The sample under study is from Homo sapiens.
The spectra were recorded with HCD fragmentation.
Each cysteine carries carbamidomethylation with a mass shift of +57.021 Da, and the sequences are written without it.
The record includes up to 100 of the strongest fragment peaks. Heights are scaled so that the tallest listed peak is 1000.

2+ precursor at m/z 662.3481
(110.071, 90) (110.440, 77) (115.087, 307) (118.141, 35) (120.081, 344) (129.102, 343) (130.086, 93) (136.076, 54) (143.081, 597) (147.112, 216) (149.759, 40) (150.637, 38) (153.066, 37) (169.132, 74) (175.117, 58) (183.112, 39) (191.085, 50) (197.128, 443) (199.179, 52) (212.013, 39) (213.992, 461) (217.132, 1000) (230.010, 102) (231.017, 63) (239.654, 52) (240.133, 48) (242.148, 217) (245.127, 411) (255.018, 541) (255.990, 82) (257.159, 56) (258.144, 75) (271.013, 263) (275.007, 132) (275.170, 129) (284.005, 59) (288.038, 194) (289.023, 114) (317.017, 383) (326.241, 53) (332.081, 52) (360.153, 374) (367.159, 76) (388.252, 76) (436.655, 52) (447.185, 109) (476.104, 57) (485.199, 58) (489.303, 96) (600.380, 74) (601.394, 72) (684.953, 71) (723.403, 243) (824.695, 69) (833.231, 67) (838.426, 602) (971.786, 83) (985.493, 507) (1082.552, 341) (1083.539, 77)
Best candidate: AAVPFDSFTLQK
Estimated probability: 0.99
Modifications: none
Molecular formula: C62H94N14O18
Calculated mass: 1322.6871 Da
Share of listed intensity explained: 45%
Protein match: Chondroitin sulfate N-acetylgalactosaminyltransferase 1 (CSGALNACT1, Q8TDX6)
Location: 144-155
Fragment matches: 115.087 is a2, 120.081 is Imm-F, 129.102 is y1-H2O, 130.086 is y1-NH3, 143.081 is b2, 147.112 is y1, 242.148 is b3, 257.159 is y2-H2O, 258.144 is y2-NH3, 275.170 is y2, 360.153 is int. PFD, 388.252 is y3, 447.185 is int. PFDS, 489.303 is y4, 723.403 is y6, 838.426 is y7, 985.493 is y8, 1082.552 is y9